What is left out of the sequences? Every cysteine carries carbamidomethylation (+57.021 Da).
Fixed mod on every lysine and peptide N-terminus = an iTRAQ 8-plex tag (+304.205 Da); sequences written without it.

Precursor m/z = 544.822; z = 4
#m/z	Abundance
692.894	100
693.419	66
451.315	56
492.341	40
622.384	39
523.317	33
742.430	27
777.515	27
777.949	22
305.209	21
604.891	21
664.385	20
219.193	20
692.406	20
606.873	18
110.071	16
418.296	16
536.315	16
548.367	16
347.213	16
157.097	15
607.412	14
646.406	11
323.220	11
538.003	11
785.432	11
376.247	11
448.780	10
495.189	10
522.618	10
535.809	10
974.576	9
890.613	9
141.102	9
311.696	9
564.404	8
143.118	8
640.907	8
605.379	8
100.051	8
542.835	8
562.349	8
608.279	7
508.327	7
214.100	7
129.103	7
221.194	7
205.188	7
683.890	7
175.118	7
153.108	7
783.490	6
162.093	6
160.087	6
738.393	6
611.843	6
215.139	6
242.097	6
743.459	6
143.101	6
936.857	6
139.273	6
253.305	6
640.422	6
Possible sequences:
  AFVAVGDGAGHIGLGVK - high, 99%
Modifications: only the fixed ones | Formula: C85[13C]14H162N26[15N]2O26 | Calculated mass: 2175.2625 Da | Explained intensity: 52% | Bonds covered: 12 of 16 | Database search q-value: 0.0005 | Source protein: Small ribosomal subunit protein uS5 (PTTT1_LOCUS50395, A0A8J9TYP1) | Position in protein: 111-127 | Protein's organism: Phaeodactylum tricornutum
Peak annotations: 451.315 = y1 | 607.412 = y3 | 777.515 = y5 | 890.613 = y6 | 542.835 = y8++ | 606.873 = y10++ | 664.385 = y11++ | 692.894 = y12++ | 742.430 = y13++ | 777.949 = y14++ | 376.247 = b1 | 523.317 = b2 | 622.384 = b3 | 693.419 = b4 | 785.432 = b14++ | 683.890 = y12-H2O++ | 129.103 = internal VG-CO | 157.097 = internal VG | 110.071 = immonium H

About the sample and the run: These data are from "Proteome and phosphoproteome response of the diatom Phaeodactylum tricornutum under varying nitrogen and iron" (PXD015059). In terms of species, the sample is from Phaeodactylum tricornutum. The proteins were cleaved with trypsin. Source instrument: LTQ Orbitrap Velos.